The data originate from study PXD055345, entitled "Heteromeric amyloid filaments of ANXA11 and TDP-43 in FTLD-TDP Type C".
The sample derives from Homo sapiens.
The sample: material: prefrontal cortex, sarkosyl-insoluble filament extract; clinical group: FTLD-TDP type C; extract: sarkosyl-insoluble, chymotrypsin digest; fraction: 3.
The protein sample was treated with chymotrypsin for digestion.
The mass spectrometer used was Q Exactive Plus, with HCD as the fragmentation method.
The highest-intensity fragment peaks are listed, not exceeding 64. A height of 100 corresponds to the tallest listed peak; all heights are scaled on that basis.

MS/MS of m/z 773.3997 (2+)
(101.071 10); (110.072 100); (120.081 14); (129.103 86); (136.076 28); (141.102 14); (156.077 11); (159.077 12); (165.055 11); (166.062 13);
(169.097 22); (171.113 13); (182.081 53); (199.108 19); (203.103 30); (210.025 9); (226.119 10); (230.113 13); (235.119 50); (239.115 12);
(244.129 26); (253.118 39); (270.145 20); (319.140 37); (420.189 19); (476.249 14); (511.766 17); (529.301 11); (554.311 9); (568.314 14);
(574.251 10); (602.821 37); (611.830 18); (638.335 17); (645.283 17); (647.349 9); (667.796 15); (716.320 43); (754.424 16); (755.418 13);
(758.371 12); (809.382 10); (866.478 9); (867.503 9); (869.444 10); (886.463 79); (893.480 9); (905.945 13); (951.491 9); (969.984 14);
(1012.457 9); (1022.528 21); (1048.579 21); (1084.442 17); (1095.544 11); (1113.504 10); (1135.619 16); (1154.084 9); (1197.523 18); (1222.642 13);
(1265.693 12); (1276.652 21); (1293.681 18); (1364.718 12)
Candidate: APTPERLQELSAAY (firm)
Modified residues: none; Elemental formula: C68H108N18O23; Calculated monoisotopic mass: 1544.7835 Da; Precursor mass error: +0.9 ppm; Intensity explained: 33%; Cleavages seen: 8 of 13; From protein: mRNA (2'-O-methyladenosine-N(6)-)-methyltransferase (PCIF1, Q9H4Z3); Protein's organism: Homo sapiens
Interpreted peaks: {"immonium Q": 101.071, "immonium Y": 136.076, "a2": 141.102, "b2": 169.097, "y1": 182.081, "internal-SAA": 230.113, "y2": 253.118, "b3": 270.145, "b9 2+": 511.766, "b10 2+": 568.314, "b11-H2O 2+": 602.821, "b11 2+": 611.830, "b12-H2O 2+": 638.335, "b12 2+": 647.349, "b8": 893.480, "b9": 1022.528, "b10": 1135.619, "b11": 1222.642, "a12": 1265.693, "y11": 1276.652, "b12": 1293.681, "b13": 1364.718}